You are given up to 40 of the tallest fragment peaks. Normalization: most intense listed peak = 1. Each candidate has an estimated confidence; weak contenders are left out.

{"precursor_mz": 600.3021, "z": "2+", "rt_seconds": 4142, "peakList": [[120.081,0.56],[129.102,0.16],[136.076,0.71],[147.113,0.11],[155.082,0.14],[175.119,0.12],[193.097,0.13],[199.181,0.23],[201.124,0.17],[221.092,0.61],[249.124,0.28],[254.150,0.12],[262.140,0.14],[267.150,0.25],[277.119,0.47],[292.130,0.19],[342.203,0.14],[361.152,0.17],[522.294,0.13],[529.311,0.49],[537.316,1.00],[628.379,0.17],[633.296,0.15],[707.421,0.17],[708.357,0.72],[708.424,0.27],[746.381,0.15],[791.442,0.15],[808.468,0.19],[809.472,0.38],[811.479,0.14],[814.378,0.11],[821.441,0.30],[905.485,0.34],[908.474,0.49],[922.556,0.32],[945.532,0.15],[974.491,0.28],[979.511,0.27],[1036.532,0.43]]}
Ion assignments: 147.11: y1, 262.14: y2, 522.29: y4, 708.36: y6, 821.44: y7, 908.47: y8, 979.51: y9, 1036.53: y10, 221.09: b2, 292.13: b3, 129.10: y1-H2O, 361.15: b4-H2O, 193.10: a2, 201.12: int SI, 249.12: int EF-CO, 277.12: int EF, 120.08: immonium F, 136.08: immonium Y
Peptide matches:
- YGASIGEFLDK (confidence 0.99)
Mods: none; Calculated monoisotopic mass: 1198.5870 Da; Precursor error: +2.2 ppm; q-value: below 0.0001; Residues whose order the peaks leave open: G6-E7, F8-L9
Likely co-fragmented peptide: FFNYVPSGIR, 2+, precursor 600.32. Ions: 175.12: y1, 529.31: y5, 628.38: y6, 791.44: y7, 905.49: y8

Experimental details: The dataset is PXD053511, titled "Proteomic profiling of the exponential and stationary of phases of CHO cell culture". organism=Cricetulus griseus. Recorded for this sample: strain: CHO-K1GS (non-antibody producing); material: cell pellet; medium: CD FortiCHO with 4 mM L-glutamine; treatment: cycloheximide before harvest; dose: 100 µg/ml for 5 min; time: 96 h (exponential phase). Proteins were digested with trypsin. Which instrument and fragmentation? Orbitrap Eclipse and HCD.